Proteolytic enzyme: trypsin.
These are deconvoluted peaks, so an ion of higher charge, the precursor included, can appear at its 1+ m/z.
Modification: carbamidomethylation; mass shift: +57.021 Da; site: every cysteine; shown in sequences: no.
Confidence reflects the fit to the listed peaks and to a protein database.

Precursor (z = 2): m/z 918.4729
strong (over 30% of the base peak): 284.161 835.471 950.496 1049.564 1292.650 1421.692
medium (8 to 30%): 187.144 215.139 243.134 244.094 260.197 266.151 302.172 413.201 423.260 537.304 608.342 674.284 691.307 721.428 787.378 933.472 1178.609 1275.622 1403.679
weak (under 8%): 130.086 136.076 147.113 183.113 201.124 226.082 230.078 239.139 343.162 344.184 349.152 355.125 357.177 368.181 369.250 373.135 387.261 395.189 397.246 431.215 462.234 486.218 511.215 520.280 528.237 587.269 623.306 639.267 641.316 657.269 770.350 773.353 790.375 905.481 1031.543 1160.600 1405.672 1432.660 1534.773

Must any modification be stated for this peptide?
Yes - deamidation on N9.

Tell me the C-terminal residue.
Lysine, i.e. K.

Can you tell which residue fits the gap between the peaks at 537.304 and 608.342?
That is a gap of 71.038, so it matches alanine (A) (residue mass 71.037).

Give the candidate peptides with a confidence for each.
LSTLENEVN[Deamidated]NIANYIK [95%]

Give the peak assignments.
| m/z | ion |
|---|---|
| 130.09 | y1-NH3+ |
| 136.08 | Imm-Y |
| 147.11 | y1+ |
| 183.11 | b2-H2O+ |
| 187.14 | internal-TL-CO |
| 201.12 | b2+ |
| 215.14 | internal-TL |
| 226.08 | internal-EN-H2O |
| 230.08 | internal-N[Deamidated]N |
| 243.13 | internal-LE |
| 244.09 | internal-EN |
| 260.20 | y2+ |
| 284.16 | b3-H2O+ |
| 302.17 | b3+ |
| 343.16 | internal-NEV |
| 344.18 | internal-TLE |
| 349.15 | internal-ANY |
| 355.13 | internal-ENE-H2O |
| 357.18 | internal-LEN |
| 373.14 | internal-ENE |
| 397.25 | b4-H2O+ |
| 423.26 | y3+ |
| 431.22 | internal-STLE |
| 462.23 | internal-IANY |
| 486.22 | internal-LENE |
| 520.28 | y4-NH3+ |
| 537.30 | y4+ |
| 608.34 | y5+ |
| 641.32 | b6-NH3+ |
| 721.43 | y6+ |
| 770.35 | b7-NH3+ |
| 787.38 | b7+ |
| 835.47 | y7+ |
| 933.47 | y8-NH3+ |
| 950.50 | y8+ |
| 1049.56 | y9+ |
| 1160.60 | y10-H2O+ |
| 1178.61 | y10+ |
| 1275.62 | y11-NH3+ |
| 1292.65 | y11+ |
| 1403.68 | y12-H2O+ |
| 1421.69 | y12+ |
| 1534.77 | y13+ |

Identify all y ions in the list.
y1, y2, y3, y4, y5, y6, y7, y8, y9, y10, y11, y12 and y13.

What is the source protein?
Alanine--tRNA ligase (LOC113501557, A0A7E5WDQ2, Trichoplusia ni), residues 767 to 782.